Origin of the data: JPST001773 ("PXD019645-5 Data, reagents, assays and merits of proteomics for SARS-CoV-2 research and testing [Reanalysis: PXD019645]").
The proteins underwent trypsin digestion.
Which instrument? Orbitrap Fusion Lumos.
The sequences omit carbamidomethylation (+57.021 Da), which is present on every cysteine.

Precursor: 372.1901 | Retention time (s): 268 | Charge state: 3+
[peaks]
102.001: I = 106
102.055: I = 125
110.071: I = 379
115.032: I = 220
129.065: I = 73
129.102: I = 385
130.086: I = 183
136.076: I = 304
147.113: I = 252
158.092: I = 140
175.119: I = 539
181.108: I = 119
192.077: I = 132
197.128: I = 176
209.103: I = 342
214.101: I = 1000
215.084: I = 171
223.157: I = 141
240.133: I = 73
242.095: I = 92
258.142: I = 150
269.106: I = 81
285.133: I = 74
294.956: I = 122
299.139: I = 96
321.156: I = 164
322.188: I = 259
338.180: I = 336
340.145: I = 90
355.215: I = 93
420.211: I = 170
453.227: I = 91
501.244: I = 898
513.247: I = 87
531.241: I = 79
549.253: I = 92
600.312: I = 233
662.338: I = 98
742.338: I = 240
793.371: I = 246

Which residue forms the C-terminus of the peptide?
Residue: lysine (K).

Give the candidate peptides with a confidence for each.
- IAHMLEGSEK - 0.99

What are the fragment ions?
immonium E (102.055); immonium H (110.071); y1-H2O (129.102); y1-NH3 (130.086); y1 (147.113); y2-H2O (258.142); b3 (322.188); internal AHM (340.145); y4 (420.211); b4 (453.227); y9++ (501.244); y5-H2O (531.241); y5 (549.253); y6 (662.338); y7 (793.371)